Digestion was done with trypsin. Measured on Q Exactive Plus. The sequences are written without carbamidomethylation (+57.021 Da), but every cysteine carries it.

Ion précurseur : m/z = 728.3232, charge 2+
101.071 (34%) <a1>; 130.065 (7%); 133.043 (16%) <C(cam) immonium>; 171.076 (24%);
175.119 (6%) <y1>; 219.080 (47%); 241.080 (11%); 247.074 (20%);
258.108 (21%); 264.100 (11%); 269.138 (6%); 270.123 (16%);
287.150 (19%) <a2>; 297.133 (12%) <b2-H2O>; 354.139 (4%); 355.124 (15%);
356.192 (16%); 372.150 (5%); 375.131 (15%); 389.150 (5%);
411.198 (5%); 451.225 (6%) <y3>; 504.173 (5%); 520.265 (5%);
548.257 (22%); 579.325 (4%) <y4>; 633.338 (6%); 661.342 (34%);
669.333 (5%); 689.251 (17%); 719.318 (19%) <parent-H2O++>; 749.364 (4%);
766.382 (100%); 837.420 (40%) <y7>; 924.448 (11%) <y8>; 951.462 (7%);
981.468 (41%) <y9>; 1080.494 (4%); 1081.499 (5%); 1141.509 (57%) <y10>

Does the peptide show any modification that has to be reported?
None.

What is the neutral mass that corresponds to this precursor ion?
In daltons, 1454.632, from (m/z − 1.00728) × 2.

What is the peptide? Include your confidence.
QWCGSGSNKFER [near certain]